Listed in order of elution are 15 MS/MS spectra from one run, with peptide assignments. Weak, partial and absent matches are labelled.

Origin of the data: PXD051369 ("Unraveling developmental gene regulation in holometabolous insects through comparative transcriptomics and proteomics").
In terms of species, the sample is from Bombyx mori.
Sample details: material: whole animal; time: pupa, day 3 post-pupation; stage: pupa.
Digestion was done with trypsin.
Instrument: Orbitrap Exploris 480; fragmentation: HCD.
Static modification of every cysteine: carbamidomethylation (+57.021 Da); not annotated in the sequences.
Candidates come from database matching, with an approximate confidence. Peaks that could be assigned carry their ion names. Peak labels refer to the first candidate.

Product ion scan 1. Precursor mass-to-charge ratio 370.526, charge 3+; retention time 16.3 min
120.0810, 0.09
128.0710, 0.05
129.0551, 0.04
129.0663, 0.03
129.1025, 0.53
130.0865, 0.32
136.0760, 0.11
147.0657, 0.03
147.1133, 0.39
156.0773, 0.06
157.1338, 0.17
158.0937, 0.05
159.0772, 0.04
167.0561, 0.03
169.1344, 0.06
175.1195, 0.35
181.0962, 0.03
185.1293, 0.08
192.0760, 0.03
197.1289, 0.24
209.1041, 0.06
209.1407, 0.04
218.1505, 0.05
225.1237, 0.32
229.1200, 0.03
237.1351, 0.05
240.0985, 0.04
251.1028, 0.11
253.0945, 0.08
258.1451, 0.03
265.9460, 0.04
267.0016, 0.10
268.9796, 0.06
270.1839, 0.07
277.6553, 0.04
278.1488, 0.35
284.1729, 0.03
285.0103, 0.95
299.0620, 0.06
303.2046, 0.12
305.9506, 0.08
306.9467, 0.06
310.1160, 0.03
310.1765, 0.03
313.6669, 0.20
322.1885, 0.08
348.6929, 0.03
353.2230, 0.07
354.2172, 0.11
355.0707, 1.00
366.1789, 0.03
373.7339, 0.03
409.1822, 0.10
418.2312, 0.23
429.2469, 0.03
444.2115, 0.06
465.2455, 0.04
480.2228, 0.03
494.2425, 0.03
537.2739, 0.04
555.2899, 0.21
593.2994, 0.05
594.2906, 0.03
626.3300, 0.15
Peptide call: unidentified

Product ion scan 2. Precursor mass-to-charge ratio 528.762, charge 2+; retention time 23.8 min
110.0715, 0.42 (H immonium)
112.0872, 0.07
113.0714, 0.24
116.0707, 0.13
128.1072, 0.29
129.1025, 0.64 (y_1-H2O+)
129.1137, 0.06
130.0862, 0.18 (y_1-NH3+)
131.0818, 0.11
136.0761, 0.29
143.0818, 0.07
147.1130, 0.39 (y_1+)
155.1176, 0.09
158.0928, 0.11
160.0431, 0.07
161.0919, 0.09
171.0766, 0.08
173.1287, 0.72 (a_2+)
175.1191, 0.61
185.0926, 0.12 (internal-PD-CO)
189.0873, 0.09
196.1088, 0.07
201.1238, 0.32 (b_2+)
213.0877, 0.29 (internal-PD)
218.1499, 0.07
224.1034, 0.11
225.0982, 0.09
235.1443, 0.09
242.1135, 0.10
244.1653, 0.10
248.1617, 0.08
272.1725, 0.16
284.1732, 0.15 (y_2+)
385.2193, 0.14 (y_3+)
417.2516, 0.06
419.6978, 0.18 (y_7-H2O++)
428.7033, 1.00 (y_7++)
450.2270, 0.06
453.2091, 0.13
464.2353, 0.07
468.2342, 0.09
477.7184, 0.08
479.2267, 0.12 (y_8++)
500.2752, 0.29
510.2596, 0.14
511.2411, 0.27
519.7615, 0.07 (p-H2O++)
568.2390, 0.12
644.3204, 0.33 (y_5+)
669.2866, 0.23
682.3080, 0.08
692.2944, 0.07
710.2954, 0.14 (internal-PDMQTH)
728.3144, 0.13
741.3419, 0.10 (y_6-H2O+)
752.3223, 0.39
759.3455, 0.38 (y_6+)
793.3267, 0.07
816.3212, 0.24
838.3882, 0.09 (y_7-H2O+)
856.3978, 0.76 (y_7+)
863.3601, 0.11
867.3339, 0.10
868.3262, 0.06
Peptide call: VTPDMQTHK - firm
Calculated monoisotopic mass: 1055.5070 Da; Explained intensity: 52%; Cleavages seen: 7 of 8

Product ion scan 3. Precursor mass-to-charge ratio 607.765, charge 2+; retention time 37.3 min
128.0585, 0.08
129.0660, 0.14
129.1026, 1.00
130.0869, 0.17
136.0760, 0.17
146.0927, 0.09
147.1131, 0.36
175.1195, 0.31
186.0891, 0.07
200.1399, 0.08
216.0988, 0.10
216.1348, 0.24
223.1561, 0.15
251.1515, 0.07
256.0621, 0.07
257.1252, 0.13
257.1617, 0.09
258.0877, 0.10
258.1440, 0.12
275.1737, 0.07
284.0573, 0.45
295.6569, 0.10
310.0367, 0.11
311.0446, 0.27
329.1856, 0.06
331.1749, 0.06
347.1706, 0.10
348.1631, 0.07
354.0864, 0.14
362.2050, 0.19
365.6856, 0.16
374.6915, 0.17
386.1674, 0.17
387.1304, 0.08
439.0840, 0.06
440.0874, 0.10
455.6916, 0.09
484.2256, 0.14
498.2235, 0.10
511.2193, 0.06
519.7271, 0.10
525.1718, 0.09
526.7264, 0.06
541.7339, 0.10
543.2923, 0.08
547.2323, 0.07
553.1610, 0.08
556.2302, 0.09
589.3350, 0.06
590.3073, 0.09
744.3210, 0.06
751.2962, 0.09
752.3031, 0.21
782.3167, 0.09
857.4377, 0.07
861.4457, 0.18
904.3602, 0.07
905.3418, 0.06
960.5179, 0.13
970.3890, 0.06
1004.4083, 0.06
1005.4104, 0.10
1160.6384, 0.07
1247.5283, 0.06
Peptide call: unidentified

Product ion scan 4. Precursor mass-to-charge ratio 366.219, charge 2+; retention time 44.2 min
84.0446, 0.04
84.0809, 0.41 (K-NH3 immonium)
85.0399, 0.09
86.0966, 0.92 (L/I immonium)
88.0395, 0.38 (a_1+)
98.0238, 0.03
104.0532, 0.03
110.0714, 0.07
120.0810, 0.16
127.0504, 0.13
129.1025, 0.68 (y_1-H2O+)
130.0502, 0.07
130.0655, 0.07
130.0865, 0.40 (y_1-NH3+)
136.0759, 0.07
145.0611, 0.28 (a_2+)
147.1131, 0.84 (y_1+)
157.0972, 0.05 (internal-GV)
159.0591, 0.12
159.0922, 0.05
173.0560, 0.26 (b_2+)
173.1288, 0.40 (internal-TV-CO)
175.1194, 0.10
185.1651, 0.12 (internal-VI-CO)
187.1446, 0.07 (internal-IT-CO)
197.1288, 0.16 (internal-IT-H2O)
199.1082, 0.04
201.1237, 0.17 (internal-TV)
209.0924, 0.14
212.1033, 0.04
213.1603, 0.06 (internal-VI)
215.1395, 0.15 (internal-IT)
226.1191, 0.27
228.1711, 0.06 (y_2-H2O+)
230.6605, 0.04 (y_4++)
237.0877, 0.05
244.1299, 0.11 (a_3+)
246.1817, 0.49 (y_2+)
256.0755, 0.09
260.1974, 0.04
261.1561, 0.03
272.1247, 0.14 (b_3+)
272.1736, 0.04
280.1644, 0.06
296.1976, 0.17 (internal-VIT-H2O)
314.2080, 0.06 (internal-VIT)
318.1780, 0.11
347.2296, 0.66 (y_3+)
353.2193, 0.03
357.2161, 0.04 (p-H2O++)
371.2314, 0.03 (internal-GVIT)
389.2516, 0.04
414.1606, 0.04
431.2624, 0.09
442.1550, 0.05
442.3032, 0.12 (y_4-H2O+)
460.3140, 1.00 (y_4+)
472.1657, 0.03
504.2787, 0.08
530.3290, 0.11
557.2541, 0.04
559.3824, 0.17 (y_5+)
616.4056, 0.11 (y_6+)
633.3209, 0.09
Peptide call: DGVITVK - good
Calculated monoisotopic mass: 730.4225 Da; Explained intensity: 77%; Cleavages seen: 6 of 6; Protein's organism: Bombyx mori

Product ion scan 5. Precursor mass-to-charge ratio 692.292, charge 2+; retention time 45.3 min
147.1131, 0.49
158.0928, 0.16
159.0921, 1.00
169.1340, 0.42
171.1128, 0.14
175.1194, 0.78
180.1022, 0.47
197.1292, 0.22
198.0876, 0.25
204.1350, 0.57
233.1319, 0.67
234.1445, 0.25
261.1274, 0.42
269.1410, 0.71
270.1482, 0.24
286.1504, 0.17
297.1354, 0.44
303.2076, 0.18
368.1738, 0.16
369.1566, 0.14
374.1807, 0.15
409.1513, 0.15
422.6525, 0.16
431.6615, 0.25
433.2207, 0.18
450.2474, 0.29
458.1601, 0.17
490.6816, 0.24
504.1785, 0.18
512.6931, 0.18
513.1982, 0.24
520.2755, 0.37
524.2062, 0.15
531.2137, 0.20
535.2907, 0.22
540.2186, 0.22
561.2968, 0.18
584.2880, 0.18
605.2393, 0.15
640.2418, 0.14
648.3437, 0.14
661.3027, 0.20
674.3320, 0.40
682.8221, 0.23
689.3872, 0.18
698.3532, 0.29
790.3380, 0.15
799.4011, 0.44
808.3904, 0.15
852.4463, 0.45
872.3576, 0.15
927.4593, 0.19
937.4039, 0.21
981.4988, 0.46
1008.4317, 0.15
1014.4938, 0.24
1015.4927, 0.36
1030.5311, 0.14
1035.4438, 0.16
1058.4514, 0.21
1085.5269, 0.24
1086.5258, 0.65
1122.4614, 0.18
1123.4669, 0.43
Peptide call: none found

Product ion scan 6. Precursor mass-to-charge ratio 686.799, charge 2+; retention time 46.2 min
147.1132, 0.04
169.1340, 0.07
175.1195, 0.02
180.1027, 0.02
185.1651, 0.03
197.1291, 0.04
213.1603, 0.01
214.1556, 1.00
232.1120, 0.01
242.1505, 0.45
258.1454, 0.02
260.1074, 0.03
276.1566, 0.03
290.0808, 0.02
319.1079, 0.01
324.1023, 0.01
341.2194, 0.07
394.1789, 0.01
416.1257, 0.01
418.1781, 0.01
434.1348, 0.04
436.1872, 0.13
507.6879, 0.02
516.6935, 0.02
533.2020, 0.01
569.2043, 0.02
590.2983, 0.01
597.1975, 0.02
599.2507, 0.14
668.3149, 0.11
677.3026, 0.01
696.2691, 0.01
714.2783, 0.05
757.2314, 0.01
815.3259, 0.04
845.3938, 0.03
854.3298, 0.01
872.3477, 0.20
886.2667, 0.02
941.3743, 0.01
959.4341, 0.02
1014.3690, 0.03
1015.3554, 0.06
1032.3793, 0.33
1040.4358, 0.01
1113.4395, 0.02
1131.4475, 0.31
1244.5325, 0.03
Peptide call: no reliable match

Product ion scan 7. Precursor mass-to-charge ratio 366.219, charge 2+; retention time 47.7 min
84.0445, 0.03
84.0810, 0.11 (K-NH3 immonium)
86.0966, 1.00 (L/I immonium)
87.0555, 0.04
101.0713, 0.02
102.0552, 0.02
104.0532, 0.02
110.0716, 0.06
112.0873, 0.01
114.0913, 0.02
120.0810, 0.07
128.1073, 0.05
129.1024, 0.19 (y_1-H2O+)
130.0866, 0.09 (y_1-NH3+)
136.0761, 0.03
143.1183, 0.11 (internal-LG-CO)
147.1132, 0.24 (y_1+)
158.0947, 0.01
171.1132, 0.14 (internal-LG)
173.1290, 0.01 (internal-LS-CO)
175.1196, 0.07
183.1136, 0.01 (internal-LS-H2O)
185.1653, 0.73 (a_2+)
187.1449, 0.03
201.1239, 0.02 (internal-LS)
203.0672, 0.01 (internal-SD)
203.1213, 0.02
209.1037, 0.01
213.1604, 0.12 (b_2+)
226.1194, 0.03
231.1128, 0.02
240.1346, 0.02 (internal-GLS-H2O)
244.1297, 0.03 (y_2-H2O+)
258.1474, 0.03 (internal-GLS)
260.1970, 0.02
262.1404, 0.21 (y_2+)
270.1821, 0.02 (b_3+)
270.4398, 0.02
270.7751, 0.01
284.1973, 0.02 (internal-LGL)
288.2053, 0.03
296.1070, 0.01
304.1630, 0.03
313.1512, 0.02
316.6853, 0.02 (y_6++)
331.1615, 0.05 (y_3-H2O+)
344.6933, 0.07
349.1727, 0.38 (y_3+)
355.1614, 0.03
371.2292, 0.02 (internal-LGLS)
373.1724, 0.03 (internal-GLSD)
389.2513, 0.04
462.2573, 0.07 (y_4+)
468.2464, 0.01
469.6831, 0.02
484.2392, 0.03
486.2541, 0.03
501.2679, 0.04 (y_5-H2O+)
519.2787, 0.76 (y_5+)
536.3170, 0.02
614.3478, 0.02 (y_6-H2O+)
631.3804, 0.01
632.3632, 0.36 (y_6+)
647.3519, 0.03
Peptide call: VLGLSDK - good
Calculated monoisotopic mass: 730.4225 Da; Explained intensity: 83%; Cleavages seen: 6 of 6; Protein's organism: Bombyx mori

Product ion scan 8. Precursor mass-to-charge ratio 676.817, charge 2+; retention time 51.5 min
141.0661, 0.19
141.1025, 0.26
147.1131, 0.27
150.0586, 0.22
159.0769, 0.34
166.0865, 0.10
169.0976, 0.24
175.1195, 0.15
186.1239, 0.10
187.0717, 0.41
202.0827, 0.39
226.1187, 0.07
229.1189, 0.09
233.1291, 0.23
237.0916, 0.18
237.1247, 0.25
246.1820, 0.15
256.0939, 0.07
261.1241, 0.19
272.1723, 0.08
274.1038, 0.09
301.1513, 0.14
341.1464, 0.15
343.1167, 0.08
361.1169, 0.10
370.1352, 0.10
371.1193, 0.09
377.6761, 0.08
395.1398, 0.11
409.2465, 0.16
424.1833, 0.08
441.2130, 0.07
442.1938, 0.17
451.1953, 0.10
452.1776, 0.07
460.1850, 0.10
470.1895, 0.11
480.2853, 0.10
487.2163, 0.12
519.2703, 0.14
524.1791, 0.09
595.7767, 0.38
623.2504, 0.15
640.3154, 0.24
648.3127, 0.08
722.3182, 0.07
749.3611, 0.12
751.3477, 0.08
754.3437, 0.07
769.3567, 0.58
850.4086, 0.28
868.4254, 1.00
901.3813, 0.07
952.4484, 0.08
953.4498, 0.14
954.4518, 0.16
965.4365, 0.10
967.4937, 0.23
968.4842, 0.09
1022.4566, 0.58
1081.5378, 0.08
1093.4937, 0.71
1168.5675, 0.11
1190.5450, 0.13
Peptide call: none found
Seems to contain ions of: YPAGDTTEGWTR (2+, m/z 677.31): y_1+ 175.1195, b_2+ 261.1241, y_4+ 519.2703, y_5+ 648.3127, y_6+ 749.3611, y_7+ 850.4086, y_8+ 965.4365, y_9+ 1022.4566, y_10+ 1093.4937, y_11+ 1190.5450

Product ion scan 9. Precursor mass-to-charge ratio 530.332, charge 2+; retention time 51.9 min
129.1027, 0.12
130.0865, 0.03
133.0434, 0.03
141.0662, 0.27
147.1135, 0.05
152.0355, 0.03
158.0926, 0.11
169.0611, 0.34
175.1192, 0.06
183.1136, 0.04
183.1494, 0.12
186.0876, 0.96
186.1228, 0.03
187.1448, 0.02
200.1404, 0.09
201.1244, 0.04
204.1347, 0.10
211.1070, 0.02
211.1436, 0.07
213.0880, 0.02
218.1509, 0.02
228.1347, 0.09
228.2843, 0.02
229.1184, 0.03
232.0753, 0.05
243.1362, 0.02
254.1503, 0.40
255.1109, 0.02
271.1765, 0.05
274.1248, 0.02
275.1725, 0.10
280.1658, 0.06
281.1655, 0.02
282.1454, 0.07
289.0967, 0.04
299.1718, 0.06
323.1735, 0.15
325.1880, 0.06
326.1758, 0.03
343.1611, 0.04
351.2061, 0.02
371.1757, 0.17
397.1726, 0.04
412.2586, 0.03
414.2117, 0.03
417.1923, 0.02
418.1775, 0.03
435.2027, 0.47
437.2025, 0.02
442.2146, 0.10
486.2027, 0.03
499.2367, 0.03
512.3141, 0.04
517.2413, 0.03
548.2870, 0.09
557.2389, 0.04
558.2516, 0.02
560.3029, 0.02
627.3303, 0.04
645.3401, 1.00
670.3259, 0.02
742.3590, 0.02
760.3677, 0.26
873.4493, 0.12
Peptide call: unassigned
Seems to contain ions of: ANLDPICAGK (2+, m/z 529.77): y_1+ 147.1135, b_2+ 186.0876, y_2+ 204.1347, y_3+ 275.1725, b_3+ 299.1718, y_4+ 435.2027, y_5+ 548.2870, y_6+ 645.3401, y_7+ 760.3677, y_8+ 873.4493

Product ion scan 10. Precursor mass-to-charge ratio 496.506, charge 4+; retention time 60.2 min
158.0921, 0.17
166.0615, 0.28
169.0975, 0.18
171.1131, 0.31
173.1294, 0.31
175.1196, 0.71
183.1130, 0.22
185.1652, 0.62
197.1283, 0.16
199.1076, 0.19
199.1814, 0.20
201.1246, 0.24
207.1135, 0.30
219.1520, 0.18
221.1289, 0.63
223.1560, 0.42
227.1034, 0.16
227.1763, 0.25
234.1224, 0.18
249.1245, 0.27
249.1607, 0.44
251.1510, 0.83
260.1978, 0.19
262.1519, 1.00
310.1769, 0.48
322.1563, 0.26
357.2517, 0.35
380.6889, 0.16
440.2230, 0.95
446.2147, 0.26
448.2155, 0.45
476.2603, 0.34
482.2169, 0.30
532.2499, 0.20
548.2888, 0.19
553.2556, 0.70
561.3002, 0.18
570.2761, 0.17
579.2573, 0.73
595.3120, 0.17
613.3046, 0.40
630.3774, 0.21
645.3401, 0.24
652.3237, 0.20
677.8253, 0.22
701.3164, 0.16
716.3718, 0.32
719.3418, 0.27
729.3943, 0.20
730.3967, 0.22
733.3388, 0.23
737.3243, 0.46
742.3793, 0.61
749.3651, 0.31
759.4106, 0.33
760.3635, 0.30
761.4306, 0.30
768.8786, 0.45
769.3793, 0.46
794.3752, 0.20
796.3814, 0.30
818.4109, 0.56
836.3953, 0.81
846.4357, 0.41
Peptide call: no confident match
Seems to contain ions of: HIACAVSGLMADSR (3+, m/z 496.57): y_1+ 175.1196, b_2+ 251.1510, y_2+ 262.1519, y_4+ 448.2155, b_4+ 482.2169, b_5+ 553.2556, y_5+ 579.2573, b_6+ 652.3237, y_7+ 749.3651, b_8+ 796.3814, y_8+ 836.3953

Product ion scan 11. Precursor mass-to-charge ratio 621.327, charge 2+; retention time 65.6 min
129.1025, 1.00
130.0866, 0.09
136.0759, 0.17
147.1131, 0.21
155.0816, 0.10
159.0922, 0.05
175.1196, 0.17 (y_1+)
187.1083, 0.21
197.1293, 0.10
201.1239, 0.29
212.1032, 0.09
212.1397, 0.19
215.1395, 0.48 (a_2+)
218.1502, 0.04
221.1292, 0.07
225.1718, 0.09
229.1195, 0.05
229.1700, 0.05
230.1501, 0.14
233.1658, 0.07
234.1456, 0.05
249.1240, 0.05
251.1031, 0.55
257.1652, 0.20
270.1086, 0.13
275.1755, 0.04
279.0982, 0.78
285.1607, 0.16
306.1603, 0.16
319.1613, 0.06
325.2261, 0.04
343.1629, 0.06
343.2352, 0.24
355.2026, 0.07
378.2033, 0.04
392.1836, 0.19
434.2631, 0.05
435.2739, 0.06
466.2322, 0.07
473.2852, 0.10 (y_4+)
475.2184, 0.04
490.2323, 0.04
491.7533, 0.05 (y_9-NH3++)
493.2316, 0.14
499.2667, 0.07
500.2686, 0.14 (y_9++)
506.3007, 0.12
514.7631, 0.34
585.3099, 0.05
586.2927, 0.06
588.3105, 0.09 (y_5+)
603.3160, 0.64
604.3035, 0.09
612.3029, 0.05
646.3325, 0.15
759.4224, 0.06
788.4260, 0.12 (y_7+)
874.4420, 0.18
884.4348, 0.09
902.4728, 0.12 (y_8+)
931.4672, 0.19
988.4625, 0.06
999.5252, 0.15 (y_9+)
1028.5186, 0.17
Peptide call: ELPNSLDGIQR - good
Calculated monoisotopic mass: 1240.6412 Da; Explained intensity: 14%; Cleavages seen: 6 of 10

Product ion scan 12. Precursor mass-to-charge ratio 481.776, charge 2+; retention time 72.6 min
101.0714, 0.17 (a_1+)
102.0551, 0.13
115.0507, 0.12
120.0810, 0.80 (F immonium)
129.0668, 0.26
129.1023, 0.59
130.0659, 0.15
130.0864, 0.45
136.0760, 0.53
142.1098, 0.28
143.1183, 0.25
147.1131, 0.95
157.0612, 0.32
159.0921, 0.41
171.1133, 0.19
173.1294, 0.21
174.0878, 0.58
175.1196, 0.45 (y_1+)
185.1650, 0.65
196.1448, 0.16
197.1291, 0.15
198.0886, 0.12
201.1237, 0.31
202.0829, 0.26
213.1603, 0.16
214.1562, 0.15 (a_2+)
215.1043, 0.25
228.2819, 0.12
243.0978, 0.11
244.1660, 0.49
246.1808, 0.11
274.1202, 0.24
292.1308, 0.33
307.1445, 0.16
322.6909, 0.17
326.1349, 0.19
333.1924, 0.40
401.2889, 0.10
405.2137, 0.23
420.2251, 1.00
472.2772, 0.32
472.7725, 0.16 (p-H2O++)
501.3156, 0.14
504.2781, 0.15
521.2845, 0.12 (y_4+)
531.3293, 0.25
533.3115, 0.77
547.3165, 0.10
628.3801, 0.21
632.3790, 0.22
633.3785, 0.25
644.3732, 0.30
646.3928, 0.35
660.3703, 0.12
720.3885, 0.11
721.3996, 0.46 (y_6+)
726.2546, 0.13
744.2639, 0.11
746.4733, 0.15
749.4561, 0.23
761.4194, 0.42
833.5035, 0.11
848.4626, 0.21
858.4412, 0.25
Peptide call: QISLQAFR - tentative or TVWEISVK with an M+1 precursor - speculative
More than one peptide fits the precursor and some of the fragments.
Apparently also in the isolation window: NSDLISWK (2+, m/z 481.75): y_1+ 147.1131, b_2+ 202.0829, y_2+ 333.1924, y_3+ 420.2251, y_4+ 533.3115, y_5+ 646.3928, y_6+ 761.4194

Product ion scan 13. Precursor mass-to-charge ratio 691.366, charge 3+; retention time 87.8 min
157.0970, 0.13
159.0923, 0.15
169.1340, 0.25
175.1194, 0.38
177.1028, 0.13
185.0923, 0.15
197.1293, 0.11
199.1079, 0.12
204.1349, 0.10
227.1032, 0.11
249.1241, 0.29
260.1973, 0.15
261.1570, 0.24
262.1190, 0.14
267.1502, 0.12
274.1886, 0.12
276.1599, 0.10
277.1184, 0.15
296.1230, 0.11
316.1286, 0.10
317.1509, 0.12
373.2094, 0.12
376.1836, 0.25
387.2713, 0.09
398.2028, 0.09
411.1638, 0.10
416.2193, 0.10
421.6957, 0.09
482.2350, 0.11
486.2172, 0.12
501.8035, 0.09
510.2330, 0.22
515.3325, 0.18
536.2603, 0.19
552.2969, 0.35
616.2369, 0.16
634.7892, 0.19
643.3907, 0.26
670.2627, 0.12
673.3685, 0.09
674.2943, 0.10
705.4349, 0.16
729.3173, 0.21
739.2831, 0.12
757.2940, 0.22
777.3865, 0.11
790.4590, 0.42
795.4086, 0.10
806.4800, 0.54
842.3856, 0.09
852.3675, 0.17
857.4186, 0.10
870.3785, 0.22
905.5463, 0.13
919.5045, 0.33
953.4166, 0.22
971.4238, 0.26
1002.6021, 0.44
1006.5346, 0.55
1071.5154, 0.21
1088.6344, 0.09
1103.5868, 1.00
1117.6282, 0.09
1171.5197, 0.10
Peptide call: unassigned

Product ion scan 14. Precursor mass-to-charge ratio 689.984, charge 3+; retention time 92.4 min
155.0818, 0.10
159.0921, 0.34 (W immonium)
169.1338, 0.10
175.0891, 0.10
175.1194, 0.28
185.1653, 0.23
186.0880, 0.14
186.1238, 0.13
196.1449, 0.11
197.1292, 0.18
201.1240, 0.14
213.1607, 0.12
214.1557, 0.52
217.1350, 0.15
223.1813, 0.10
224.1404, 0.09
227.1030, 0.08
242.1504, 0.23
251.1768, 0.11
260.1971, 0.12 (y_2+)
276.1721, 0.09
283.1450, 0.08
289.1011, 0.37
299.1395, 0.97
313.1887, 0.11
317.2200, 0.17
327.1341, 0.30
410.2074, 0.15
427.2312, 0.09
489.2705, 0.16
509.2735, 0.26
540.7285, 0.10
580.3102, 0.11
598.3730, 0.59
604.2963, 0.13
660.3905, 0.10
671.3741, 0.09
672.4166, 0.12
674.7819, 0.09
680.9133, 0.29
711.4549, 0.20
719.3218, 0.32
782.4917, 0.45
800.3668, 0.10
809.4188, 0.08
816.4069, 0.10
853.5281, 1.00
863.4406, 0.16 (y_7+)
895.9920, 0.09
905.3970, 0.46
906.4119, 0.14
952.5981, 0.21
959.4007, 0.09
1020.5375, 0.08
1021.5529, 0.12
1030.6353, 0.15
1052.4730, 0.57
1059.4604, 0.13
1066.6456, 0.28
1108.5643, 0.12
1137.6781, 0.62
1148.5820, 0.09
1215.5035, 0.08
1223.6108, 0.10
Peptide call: FDSWEPESNLNCSELIK - tentative

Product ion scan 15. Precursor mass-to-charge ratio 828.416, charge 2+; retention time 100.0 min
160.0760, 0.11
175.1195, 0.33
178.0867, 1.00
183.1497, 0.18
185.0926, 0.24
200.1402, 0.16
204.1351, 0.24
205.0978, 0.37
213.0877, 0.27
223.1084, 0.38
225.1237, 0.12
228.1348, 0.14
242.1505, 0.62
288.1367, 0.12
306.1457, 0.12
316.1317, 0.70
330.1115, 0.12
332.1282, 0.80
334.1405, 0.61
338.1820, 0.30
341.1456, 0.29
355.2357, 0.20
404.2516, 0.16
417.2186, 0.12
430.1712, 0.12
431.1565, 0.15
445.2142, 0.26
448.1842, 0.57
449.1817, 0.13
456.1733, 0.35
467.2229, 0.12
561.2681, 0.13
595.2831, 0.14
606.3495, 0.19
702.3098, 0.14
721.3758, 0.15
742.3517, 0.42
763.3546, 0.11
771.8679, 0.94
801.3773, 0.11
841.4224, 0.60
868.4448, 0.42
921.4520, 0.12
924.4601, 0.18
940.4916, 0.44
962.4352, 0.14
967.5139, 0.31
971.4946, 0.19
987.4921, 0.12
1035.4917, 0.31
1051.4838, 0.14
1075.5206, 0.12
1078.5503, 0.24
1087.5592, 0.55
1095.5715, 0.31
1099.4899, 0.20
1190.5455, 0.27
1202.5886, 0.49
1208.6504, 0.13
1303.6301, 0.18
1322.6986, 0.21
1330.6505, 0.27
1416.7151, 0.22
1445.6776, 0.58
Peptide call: unidentified